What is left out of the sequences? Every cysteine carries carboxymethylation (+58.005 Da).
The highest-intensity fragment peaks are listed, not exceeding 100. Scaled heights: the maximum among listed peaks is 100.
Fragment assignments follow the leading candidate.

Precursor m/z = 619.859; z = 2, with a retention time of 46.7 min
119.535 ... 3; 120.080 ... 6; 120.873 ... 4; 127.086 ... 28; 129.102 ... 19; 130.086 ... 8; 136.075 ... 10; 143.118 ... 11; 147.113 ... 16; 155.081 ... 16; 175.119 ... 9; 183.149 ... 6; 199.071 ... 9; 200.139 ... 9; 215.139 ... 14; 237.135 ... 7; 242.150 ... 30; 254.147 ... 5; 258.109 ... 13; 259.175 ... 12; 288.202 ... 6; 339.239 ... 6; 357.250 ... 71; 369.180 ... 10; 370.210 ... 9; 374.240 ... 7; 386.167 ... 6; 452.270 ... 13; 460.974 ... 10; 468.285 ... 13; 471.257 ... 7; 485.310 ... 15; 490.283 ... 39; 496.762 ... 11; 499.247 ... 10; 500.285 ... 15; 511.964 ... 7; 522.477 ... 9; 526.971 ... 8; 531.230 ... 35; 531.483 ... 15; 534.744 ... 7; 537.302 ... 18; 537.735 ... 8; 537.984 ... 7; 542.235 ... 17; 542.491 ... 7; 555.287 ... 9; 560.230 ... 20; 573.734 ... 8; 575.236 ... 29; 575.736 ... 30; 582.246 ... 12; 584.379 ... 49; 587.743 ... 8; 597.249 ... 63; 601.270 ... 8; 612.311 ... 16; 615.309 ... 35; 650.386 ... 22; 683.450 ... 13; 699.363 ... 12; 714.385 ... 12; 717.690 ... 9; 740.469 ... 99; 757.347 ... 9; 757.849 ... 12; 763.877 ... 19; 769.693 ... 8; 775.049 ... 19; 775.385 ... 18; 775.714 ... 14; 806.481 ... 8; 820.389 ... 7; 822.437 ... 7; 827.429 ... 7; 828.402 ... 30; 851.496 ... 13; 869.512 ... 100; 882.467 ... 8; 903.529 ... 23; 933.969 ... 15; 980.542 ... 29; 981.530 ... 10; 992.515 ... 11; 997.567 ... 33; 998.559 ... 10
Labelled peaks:
m/z 147.113: y1 +K
m/z 357.250: y3 +PL
m/z 485.310: y4 +Q
m/z 584.379: y5 +V
m/z 683.450: y6 +V
m/z 740.469: y7 +G
m/z 869.512: y8 +E
m/z 997.567: y9 +Q
m/z 242.150: b3 +AGI
m/z 370.210: b4 +Q
m/z 499.247: b5 +E
m/z 882.467: b9
m/z 129.102: y1-H2O
m/z 130.086: y1-NH3
m/z 339.239: y3-H2O
m/z 468.285: y4-NH3
m/z 851.496: y8-H2O
m/z 980.542: y9-NH3
m/z 490.283: y9-H2O²⁺
m/z 471.257: a5
Top hit: AGIQEGVVQPLK (prob. 0.99)
Modifications: none | Formula: C55H95N15O17 | Calculated monoisotopic mass: 1237.7030 Da | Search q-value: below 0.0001 | Residues whose order the peaks leave open: A1-I3, P10-L11

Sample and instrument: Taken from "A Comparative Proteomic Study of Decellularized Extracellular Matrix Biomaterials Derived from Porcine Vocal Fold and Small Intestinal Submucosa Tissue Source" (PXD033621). Species sampled: Sus scrofa. Conditions of this sample: material: vocal fold; treatment: native (not decellularized). For digestion, trypsin was used. Data were collected on Orbitrap Fusion.